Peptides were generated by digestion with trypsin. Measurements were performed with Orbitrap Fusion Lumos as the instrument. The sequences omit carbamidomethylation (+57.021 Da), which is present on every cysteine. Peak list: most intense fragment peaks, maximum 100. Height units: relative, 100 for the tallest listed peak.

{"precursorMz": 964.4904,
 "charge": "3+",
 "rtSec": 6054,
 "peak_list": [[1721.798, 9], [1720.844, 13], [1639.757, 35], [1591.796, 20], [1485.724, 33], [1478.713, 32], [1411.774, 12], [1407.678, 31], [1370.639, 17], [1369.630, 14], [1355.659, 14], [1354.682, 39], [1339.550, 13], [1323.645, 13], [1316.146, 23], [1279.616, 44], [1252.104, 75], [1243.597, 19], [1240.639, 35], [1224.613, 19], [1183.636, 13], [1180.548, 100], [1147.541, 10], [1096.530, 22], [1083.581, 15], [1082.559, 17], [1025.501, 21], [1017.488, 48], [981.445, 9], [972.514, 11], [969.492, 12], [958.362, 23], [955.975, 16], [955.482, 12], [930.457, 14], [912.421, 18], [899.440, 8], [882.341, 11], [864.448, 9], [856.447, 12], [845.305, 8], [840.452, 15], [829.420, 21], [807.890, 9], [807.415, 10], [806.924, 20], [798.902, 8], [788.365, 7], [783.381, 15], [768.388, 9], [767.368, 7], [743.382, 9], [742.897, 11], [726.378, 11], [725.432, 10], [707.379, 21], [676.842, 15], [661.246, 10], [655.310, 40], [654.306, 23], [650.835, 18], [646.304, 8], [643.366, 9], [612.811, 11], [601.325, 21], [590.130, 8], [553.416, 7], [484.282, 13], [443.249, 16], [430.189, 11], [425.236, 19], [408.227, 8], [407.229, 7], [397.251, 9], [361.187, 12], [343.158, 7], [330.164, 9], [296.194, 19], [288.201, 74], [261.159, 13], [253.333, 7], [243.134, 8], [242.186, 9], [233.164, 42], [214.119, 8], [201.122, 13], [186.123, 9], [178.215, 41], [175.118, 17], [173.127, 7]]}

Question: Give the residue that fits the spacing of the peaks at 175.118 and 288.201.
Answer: Difference 113.083, in line with leucine or isoleucine (L/I) (residue mass 113.084).

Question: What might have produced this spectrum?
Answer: FIKPLSNAYHELAQVYSTNNPSELR [0.99]

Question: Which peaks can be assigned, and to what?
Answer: 1180.548 = y10, 1252.104 = y22(2+), 288.201 = y2, 1017.488 = y9, 1279.616 = y11, 233.164 = a2, 1478.713 = y13, 1407.678 = y12, 1316.146 = y23(2+), 829.420 = y7, 601.325 = y5, 707.379 = b12(2+), 806.924 = b14(2+), 1591.796 = y14, 1243.597 = y22-NH3(2+), 650.835 = b11(2+), 175.118 = y1, 930.457 = y8, 1720.844 = y15, 261.159 = b2, 201.122 = internal LS, 856.447 = b15(2+), 742.897 = b13(2+), 186.123 = b3-H2O(2+), 242.186 = internal IK, 330.164 = internal SEL, 243.134 = internal EL, 173.127 = internal LS-CO